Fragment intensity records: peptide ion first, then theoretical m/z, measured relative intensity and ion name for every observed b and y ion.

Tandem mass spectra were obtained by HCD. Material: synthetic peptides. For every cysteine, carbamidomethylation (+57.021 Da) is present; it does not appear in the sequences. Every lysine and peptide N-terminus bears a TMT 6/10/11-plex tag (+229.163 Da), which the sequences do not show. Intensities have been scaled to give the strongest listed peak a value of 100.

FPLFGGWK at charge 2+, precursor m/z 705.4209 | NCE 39
pic 1033.603 intensité 96 [y7]
pic 936.550 intensité 10 [y6]
pic 848.487 intensité 8 [b6]
pic 823.466 intensité 43 [y5]
pic 791.465 intensité 5 [b5]
pic 734.444 intensité 10 [b4]
pic 676.398 intensité 41 [y4]
pic 619.377 intensité 18 [y3]
pic 587.375 intensité 16 [b3]
pic 562.355 intensité 13 [y2]
pic 517.305 intensité 6 [y7 2+]
pic 474.291 intensité 8 [b2]
pic 377.239 intensité 100 [b1]
pic 376.276 intensité 32 [y1]

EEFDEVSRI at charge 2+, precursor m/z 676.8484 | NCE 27
pic 1065.494 intensité 6 [b7]
pic 994.484 intensité 10 [y8]
pic 978.462 intensité 18 [b6]
pic 879.393 intensité 41 [b5]
pic 865.441 intensité 13 [y7]
pic 750.351 intensité 94 [b4]
pic 718.373 intensité 5 [y6]
pic 635.324 intensité 8 [b3]
pic 611.301 intensité 57 [b8 2+]
pic 603.346 intensité 100 [y5]
pic 488.255 intensité 20 [b2]
pic 474.303 intensité 30 [y4]
pic 375.235 intensité 5 [y3]
pic 359.213 intensité 23 [b1]
pic 288.203 intensité 3 [y2]
pic 132.102 intensité 3 [y1]

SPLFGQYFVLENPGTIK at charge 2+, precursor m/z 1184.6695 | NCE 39
pic 1624.857 intensité 3 [b12]
pic 1510.814 intensité 6 [b11]
pic 1509.851 intensité 3 [y11]
pic 1381.772 intensité 7 [b10]
pic 1346.788 intensité 7 [y10]
pic 1268.688 intensité 19 [b9]
pic 1199.720 intensité 6 [y9]
pic 1169.619 intensité 25 [b8]
pic 1100.651 intensité 14 [y8]
pic 1022.551 intensité 25 [b7]
pic 987.567 intensité 13 [y7]
pic 859.488 intensité 40 [b6]
pic 858.525 intensité 26 [y6]
pic 744.482 intensité 100 [y5]
pic 731.429 intensité 16 [b5]
pic 674.407 intensité 24 [b4]
pic 647.429 intensité 12 [y4]
pic 590.407 intensité 11 [y3]
pic 527.339 intensité 37 [b3]
pic 489.360 intensité 24 [y2]
pic 414.255 intensité 5 [b2]
pic 376.276 intensité 65 [y1]
pic 317.202 intensité 54 [b1]

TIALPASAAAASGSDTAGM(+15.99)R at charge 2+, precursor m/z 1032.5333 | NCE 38
pic 1436.643 intensité 2 [y16]
pic 1167.693 intensité 1 [b11]
pic 1096.656 intensité 2 [b10]
pic 1025.619 intensité 2 [b9]
pic 954.582 intensité 2 [b8]
pic 883.545 intensité 2 [b7]
pic 796.513 intensité 3 [b6]
pic 628.423 intensité 47 [b4]
pic 551.261 intensité 5 [y5]
pic 515.339 intensité 100 [b3]
pic 444.302 intensité 38 [b2]
pic 331.218 intensité 35 [b1]
pic 175.119 intensité 8 [y1]

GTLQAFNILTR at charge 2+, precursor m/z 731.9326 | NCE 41
pic 1187.699 intensité 3 [b9]
pic 1176.674 intensité 8 [y10]
pic 1075.626 intensité 18 [y9]
pic 1074.615 intensité 10 [b8]
pic 962.542 intensité 42 [y8]
pic 961.530 intensité 78 [b7]
pic 847.488 intensité 40 [b6]
pic 834.483 intensité 19 [y7]
pic 763.446 intensité 13 [y6]
pic 700.419 intensité 100 [b5]
pic 629.382 intensité 88 [b4]
pic 616.378 intensité 10 [y5]
pic 538.317 intensité 2 [y9 2+]
pic 502.335 intensité 17 [y4]
pic 501.323 intensité 43 [b3]
pic 389.251 intensité 16 [y3]
pic 388.239 intensité 47 [b2]
pic 287.192 intensité 25 [b1]
pic 276.167 intensité 15 [y2]
pic 175.119 intensité 79 [y1]

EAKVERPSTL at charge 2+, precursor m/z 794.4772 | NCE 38
pic 1229.741 intensité 25 [y9]
pic 1158.704 intensité 9 [y8]
pic 1015.619 intensité 26 [b5]
pic 886.576 intensité 14 [b4]
pic 787.508 intensité 26 [b3]
pic 728.930 intensité 21 [b9 2+]
pic 702.378 intensité 14 [y6]
pic 678.406 intensité 6 [b8 2+]
pic 615.374 intensité 49 [y9 2+]
pic 586.364 intensité 100 [b6 2+]
pic 579.856 intensité 4 [y8 2+]
pic 573.336 intensité 48 [y5]
pic 508.313 intensité 21 [b5 2+]
pic 430.250 intensité 11 [b2]
pic 417.234 intensité 17 [y4]
pic 359.213 intensité 47 [b1]
pic 233.150 intensité 6 [y2]

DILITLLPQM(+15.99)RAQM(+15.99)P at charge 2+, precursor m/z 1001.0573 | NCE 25
pic 1656.918 intensité 4 [y14]
pic 1543.833 intensité 5 [y13]
pic 1430.749 intensité 8 [y12]
pic 1317.665 intensité 27 [y11]
pic 1216.618 intensité 8 [y10]
pic 1103.534 intensité 25 [y9]
pic 1011.665 intensité 100 [b7]
pic 990.450 intensité 92 [y8]
pic 943.526 intensité 73 [b14 2+]
pic 898.581 intensité 43 [b6]
pic 870.008 intensité 14 [b13 2+]
pic 785.497 intensité 17 [b5]
pic 684.449 intensité 42 [b4]
pic 618.303 intensité 4 [y5]
pic 571.365 intensité 28 [b3]
pic 458.281 intensité 18 [b2]
pic 345.197 intensité 19 [b1]
pic 263.106 intensité 7 [y2]

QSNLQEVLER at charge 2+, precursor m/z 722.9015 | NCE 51
pic 929.489 intensité 5 [b6]
pic 886.499 intensité 2 [y7]
pic 800.446 intensité 19 [b5]
pic 773.415 intensité 2 [y6]
pic 672.388 intensité 32 [b4]
pic 559.304 intensité 100 [b3]
pic 516.314 intensité 11 [y4]
pic 445.261 intensité 30 [b2]
pic 358.229 intensité 52 [b1]
pic 304.162 intensité 9 [y2]
pic 175.119 intensité 89 [y1]

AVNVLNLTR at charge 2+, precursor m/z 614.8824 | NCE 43
pic 953.598 intensité 10 [b7]
pic 928.557 intensité 29 [y8]
pic 840.514 intensité 44 [b6]
pic 829.489 intensité 14 [y7]
pic 726.471 intensité 37 [b5]
pic 715.446 intensité 9 [y6]
pic 616.378 intensité 10 [y5]
pic 613.387 intensité 100 [b4]
pic 514.319 intensité 96 [b3]
pic 503.294 intensité 14 [y4]
pic 400.276 intensité 32 [b2]
pic 389.251 intensité 17 [y3]
pic 301.207 intensité 72 [b1]
pic 276.167 intensité 11 [y2]
pic 175.119 intensité 94 [y1]

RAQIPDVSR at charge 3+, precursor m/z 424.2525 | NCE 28
pic 698.451 intensité 2 [b4]
pic 686.383 intensité 2 [y6]
pic 585.367 intensité 1 [b3]
pic 573.299 intensité 36 [y5]
pic 548.819 intensité 18 [b8 2+]
pic 505.303 intensité 14 [b7 2+]
pic 476.246 intensité 4 [y4]
pic 457.308 intensité 5 [b2]
pic 455.769 intensité 100 [b6 2+]
pic 398.256 intensité 2 [b5 2+]
pic 361.219 intensité 41 [y3]
pic 349.729 intensité 9 [b4 2+]
pic 293.187 intensité 9 [b3 2+]
pic 287.153 intensité 17 [y5 2+]
pic 262.151 intensité 2 [y2]
pic 229.158 intensité 2 [b2 2+]
pic 193.639 intensité 3 [b1 2+]
pic 175.119 intensité 16 [y1]

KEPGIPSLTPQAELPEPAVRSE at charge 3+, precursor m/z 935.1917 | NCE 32
pic 1820.939 intensité 2 [y17]
pic 1523.770 intensité 3 [y14]
pic 1422.722 intensité 33 [y13]
pic 1381.846 intensité 16 [b9]
pic 1325.670 intensité 3 [y12]
pic 1280.798 intensité 7 [b8]
pic 1197.611 intensité 13 [y11]
pic 1167.714 intensité 3 [b7]
pic 1126.574 intensité 11 [y10]
pic 1073.612 intensité 2 [b16 2+]
pic 997.531 intensité 18 [y9]
pic 983.629 intensité 44 [b5]
pic 960.564 intensité 11 [b14 2+]
pic 910.973 intensité 7 [y17 2+]
pic 904.022 intensité 22 [b13 2+]
pic 884.447 intensité 83 [y8]
pic 870.545 intensité 6 [b4]
pic 839.501 intensité 10 [b12 2+]
pic 803.982 intensité 12 [b11 2+]
pic 787.394 intensité 3 [y7]
pic 762.389 intensité 5 [y14 2+]
pic 739.953 intensité 2 [b10 2+]
pic 716.471 intensité 16 [b2]
pic 711.865 intensité 28 [y13 2+]
pic 691.426 intensité 100 [b9 2+]
pic 658.352 intensité 35 [y6]
pic 640.903 intensité 44 [b8 2+]
pic 587.428 intensité 6 [b1]
pic 584.361 intensité 28 [b7 2+]
pic 540.845 intensité 6 [b6 2+]
pic 499.269 intensité 2 [y9 2+]
pic 492.318 intensité 67 [b5 2+]
pic 490.262 intensité 2 [y4]
pic 442.727 intensité 4 [y8 2+]
pic 435.776 intensité 16 [b4 2+]
pic 407.265 intensité 1 [b3 2+]
pic 391.194 intensité 4 [y3]
pic 358.739 intensité 14 [b2 2+]
pic 329.680 intensité 1 [y6 2+]

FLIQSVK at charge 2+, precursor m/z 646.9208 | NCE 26
pic 917.566 intensité 33 [b6]
pic 916.603 intensité 46 [y6]
pic 818.497 intensité 18 [b5]
pic 803.519 intensité 54 [y5]
pic 731.465 intensité 39 [b4]
pic 690.435 intensité 95 [y4]
pic 603.407 intensité 100 [b3]
pic 562.376 intensité 63 [y3]
pic 490.323 intensité 98 [b2]
pic 475.344 intensité 29 [y2]
pic 377.239 intensité 99 [b1]
pic 376.276 intensité 86 [y1]